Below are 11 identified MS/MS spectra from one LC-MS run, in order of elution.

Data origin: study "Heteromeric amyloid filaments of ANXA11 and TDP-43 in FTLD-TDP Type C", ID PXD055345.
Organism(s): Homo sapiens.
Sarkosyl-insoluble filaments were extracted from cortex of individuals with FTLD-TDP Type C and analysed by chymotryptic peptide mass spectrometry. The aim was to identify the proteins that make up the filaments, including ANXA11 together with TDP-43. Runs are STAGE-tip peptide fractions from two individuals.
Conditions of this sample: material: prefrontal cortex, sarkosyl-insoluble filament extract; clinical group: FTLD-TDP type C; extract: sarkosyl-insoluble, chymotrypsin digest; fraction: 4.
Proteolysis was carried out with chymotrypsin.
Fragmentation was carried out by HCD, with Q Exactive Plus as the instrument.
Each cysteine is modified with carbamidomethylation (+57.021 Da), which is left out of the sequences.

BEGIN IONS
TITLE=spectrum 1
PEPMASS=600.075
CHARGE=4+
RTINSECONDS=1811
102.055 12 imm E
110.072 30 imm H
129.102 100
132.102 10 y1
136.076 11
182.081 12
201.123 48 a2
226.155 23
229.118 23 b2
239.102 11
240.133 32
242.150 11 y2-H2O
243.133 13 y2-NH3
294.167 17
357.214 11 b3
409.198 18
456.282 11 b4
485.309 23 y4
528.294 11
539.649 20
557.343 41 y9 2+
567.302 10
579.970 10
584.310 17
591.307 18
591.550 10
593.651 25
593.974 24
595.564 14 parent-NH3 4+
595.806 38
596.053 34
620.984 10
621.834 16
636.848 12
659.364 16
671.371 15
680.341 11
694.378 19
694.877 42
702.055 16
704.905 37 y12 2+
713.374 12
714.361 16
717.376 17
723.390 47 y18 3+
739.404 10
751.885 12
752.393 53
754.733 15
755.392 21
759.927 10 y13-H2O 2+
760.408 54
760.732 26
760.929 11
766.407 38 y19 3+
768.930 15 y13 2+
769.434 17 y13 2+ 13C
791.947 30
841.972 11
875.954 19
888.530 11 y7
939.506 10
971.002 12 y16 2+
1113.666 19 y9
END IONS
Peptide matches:
  VEKVM[Oxidation]QEQGTHPKFQKPKQL selected as M+1 | 99%
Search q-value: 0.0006; Stretches of unproven order: M5-E7, G9-H11, P12-K13, F14-K16, P17-Q19

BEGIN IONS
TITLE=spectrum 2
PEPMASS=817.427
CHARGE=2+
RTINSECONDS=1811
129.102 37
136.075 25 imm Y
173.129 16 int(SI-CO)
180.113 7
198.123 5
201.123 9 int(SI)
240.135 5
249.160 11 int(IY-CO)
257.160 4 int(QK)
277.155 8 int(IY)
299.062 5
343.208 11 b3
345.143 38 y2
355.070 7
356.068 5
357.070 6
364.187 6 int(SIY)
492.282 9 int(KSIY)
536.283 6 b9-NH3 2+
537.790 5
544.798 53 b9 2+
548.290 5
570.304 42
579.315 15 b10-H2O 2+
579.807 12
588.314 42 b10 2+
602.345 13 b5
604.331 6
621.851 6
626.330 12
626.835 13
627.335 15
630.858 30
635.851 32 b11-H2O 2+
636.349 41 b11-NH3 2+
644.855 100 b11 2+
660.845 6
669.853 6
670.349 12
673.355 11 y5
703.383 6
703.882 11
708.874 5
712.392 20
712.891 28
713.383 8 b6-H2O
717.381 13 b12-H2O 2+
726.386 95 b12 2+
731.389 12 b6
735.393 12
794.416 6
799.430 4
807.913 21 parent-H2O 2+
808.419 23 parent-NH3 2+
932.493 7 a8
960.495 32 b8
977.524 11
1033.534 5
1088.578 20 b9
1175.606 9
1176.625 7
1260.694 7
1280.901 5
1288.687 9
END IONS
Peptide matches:
  VSRMKETQKSIYY selected as M+1 | 99%
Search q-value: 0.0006; Stretches of unproven order: V1-R3, M4-K5, T7-Q8

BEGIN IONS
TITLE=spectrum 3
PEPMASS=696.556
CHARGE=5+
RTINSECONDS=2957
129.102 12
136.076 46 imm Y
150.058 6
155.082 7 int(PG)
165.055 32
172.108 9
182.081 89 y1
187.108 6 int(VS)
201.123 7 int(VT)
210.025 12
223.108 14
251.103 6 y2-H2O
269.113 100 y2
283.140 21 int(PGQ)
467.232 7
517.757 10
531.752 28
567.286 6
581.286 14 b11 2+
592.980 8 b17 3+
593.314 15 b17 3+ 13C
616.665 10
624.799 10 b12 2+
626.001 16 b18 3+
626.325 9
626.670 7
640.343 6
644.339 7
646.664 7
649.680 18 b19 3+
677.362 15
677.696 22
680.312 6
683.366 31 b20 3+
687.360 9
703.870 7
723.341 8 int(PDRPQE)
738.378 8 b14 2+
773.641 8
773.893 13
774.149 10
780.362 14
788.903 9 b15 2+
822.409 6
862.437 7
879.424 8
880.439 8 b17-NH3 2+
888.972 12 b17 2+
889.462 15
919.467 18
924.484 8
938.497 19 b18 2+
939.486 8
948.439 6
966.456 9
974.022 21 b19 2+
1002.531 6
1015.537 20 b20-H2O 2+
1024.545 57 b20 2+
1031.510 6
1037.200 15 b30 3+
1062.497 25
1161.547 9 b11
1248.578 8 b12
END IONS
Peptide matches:
  GSMKVSRDKDGSKVTTVVATPGQGPDRPQEVSY selected as M+2 | 85%
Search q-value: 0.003; Stretches of unproven order: G1-G11, K13-V14, T16-V17, P21-E30

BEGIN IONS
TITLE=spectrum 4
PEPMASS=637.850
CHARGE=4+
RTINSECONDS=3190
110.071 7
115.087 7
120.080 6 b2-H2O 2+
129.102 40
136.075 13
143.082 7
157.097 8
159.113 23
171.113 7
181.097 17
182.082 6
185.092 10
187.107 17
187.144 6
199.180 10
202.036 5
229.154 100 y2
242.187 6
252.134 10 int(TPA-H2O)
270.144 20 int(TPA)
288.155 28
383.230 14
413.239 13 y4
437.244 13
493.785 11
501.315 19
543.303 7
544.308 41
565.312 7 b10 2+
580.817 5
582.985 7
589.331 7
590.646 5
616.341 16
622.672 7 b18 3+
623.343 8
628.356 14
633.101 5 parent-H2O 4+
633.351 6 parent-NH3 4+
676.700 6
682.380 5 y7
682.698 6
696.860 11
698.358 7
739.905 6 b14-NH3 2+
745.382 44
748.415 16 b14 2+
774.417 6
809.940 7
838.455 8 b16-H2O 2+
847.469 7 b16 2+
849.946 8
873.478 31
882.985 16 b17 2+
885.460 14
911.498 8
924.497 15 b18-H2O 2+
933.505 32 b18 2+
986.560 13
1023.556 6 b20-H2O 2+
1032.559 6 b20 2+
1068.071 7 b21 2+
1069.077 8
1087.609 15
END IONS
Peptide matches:
  KQTGKITESRPTPAPTATPTAPSPL selected as M+1 | 90%
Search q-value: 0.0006; Stretches of unproven order: K1-R10, P11-A14, P15-T16, P19-T20, P22-S23, P24-L25

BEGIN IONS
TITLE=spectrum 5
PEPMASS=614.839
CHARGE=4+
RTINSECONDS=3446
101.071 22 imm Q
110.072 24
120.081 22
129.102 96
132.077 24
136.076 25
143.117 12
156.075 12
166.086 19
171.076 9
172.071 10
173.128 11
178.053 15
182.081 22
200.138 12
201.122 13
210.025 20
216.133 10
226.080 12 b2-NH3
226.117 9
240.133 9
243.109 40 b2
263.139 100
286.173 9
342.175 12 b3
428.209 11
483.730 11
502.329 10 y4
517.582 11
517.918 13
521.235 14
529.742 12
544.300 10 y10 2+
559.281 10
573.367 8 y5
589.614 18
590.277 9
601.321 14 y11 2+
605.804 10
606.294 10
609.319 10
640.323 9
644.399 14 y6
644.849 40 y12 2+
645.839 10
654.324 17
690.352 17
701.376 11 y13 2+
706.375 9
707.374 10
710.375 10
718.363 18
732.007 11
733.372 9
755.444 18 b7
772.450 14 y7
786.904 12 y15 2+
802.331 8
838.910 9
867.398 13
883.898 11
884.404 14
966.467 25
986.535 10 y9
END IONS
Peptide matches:
  NQVKTIAQGNLSNTDVQAAKNKL selected as M+1 | 90%
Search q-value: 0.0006; Stretches of unproven order: N1-Q2, K4-A7, G9-N10, D15-V16, K20-L23

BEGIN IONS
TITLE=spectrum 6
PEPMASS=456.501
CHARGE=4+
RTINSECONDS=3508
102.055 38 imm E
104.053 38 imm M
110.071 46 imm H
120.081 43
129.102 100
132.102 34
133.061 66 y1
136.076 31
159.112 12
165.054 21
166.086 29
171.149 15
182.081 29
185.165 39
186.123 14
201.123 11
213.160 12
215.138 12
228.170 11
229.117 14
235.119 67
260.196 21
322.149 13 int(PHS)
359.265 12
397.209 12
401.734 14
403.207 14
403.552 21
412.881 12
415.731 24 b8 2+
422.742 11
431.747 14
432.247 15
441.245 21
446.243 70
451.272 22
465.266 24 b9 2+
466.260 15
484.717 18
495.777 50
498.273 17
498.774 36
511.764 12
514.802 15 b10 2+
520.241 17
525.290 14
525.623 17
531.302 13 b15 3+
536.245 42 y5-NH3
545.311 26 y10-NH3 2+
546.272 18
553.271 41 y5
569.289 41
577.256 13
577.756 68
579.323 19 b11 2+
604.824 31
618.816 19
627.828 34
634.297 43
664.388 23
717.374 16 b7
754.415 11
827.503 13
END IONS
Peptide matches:
  MGKNTGKIVVELPHSVN | 99%
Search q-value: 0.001; Stretches of unproven order: M1-K7, P13-S15

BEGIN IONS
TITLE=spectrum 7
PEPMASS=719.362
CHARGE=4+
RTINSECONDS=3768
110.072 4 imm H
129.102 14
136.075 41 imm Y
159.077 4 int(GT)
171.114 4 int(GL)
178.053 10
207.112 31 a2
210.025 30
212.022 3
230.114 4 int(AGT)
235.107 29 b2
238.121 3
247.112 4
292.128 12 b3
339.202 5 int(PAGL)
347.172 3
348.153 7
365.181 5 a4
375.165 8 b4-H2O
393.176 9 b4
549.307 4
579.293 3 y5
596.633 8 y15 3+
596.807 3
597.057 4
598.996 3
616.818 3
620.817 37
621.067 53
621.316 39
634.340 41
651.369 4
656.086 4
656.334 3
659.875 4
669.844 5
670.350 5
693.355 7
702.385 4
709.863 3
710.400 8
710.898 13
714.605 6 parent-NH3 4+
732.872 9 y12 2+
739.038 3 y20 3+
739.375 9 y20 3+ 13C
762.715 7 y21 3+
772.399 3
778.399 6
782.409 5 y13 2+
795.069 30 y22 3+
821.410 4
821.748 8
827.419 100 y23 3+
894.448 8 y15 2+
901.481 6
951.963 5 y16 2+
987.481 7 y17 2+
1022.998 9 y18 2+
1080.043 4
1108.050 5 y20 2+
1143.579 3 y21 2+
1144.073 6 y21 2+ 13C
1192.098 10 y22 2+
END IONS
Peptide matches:
  YAGTPPAGLAADSHVKICQRAEGAERF selected as M+2 | 99%
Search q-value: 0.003; Stretches of unproven order: Y1-A2, G8-L9, S13-H14, K16-E22, G23-F27

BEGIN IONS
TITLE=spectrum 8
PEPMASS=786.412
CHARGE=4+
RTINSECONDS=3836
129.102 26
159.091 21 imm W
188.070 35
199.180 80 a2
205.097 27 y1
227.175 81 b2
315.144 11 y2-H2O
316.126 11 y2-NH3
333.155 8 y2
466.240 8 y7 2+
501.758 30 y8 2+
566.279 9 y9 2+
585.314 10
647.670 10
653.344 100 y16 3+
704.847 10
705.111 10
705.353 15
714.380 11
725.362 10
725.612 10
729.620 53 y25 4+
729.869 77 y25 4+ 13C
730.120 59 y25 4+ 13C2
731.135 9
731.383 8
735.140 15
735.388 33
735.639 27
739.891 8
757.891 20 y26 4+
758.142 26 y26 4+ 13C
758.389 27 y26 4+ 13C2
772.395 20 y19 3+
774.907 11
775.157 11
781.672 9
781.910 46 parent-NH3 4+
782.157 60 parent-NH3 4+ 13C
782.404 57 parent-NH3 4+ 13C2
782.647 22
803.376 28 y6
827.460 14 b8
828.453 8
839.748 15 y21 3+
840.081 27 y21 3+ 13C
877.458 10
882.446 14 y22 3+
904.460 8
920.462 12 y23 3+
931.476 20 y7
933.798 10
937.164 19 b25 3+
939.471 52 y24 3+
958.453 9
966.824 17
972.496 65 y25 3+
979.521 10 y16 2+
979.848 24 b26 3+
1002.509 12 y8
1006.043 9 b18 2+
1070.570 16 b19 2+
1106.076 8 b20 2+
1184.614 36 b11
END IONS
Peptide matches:
  LLVGNKSDLEDKRQVSVEEAKNRAEQW selected as M+1 | 99%
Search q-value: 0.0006; Stretches of unproven order: S7-D8, L9-D11, K12-E18, N22-E25

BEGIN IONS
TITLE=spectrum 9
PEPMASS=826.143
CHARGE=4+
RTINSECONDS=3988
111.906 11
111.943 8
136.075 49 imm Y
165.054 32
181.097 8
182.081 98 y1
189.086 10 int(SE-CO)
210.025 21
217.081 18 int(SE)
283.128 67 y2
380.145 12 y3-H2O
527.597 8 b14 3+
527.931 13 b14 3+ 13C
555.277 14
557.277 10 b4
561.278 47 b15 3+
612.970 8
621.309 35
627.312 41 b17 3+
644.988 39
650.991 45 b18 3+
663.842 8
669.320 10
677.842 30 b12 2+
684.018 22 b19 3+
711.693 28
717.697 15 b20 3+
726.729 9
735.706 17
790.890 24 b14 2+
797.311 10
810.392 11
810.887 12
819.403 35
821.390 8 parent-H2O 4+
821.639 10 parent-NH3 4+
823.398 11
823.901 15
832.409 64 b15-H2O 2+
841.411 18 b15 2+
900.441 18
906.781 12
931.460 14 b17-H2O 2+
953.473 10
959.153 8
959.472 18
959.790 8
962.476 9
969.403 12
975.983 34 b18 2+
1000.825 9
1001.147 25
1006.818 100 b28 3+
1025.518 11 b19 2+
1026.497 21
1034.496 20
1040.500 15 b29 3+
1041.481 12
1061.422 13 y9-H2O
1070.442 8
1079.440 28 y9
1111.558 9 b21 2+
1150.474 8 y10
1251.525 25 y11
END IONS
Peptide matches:
  RERDSERAPASVPETPTAVTAPHSSSWDTY selected as M+1 | 90%
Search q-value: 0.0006; Stretches of unproven order: R1-D4, S5-V12, P13-E14, P16-T17, P22-D28

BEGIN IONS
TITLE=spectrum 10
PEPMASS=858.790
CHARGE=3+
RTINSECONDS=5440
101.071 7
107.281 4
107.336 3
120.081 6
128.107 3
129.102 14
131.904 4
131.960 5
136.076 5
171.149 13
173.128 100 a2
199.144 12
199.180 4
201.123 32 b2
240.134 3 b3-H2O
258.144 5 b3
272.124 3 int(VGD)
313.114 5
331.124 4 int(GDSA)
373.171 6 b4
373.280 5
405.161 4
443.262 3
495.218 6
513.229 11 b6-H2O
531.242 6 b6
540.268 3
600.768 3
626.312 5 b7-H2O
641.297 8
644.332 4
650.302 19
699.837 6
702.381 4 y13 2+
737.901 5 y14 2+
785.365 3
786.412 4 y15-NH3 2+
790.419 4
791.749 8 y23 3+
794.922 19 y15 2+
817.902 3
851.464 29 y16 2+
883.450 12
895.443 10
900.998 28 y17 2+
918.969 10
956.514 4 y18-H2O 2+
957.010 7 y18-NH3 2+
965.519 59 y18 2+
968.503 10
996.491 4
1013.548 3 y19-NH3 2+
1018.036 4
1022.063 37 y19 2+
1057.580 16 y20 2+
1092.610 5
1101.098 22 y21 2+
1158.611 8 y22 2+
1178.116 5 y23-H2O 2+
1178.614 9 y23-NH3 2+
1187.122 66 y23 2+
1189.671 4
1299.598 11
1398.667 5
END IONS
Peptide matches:
  TVGDSAIEVINATTGKDELGRASRL selected as M+1 | 90%
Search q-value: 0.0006; Stretches of unproven order: T1-V2, T13-L25

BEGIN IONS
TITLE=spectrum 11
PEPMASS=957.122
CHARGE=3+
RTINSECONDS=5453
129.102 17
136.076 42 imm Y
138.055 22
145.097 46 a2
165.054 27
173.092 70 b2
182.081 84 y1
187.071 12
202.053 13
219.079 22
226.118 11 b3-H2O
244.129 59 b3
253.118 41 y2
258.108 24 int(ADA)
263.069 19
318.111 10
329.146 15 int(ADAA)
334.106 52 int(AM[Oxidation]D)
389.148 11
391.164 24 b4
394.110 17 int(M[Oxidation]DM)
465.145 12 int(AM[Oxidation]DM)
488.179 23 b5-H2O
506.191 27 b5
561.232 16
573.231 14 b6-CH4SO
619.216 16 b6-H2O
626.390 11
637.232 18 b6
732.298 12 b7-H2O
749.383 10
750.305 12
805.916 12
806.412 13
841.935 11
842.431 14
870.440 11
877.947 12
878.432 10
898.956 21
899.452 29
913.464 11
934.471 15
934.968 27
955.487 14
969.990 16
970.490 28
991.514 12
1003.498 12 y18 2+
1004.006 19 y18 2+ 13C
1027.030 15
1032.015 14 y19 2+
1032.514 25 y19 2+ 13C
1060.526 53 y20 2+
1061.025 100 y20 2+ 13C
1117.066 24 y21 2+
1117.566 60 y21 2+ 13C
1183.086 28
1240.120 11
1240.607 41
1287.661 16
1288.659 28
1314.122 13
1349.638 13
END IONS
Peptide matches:
  TAAM[Oxidation]DMLGGPGIESQCRKVDIIADAAY | 90%
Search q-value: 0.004; Stretches of unproven order: T1-A2, P10-A25